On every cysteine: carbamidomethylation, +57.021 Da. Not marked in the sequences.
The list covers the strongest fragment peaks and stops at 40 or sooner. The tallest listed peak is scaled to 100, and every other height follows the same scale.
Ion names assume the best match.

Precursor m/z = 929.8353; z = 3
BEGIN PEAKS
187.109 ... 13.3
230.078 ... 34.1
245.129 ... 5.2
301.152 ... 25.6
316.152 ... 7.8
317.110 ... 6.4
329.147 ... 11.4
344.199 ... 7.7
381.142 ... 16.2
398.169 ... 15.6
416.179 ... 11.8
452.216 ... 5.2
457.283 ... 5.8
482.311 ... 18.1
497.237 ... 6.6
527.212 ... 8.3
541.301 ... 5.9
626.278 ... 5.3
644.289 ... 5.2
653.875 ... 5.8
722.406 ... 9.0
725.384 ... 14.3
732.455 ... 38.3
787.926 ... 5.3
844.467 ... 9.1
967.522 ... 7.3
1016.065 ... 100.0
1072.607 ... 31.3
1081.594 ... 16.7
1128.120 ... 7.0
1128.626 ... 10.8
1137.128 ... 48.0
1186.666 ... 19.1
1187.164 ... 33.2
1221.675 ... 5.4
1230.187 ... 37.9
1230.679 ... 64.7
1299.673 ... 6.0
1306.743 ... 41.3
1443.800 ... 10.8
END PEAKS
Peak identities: [(482.311, "y4"), (732.455, "y6"), (1081.594, "y9"), (541.301, "y9++"), (1306.743, "y11"), (653.875, "y11++"), (1443.800, "y12"), (722.406, "y12++"), (787.926, "y13++"), (844.467, "y14++"), (1016.065, "y17++"), (1072.607, "y18++"), (1137.128, "y19++"), (1186.666, "y20++"), (1230.187, "y21++"), (230.078, "b3"), (329.147, "b4"), (416.179, "b5"), (644.289, "b7"), (1128.120, "y19-H2O++"), (1221.675, "y21-NH3++"), (398.169, "b5-H2O"), (497.237, "b6-H2O"), (626.278, "b7-H2O"), (301.152, "a4"), (187.109, "internal VS"), (245.129, "internal PF"), (316.152, "internal SVE"), (344.199, "internal PFV"), (457.283, "internal LPFV"), (725.384, "internal PFVLMH"), (1128.626, "y19-H2O++ isotope"), (1187.164, "y20++ isotope"), (1230.679, "y21++ isotope")]
Candidate: GGDVSVELPFVLMHPKPHDHIPLPR (confident)
Formula: C128H199N35O33S
Precursor mass error: +5.4 ppm
Protein: Beta-arrestin-2 (ARRB2, P32121)
Residues: 333-357
Taxon: Homo sapiens
Residues the ladder does not order: G1-D3, P9-V11, P15-K16, P17-D19, H20-I21, P22-R25

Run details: The biological material was derived from Homo sapiens. The enzyme used for digestion was trypsin. The spectra were recorded with HCD fragmentation.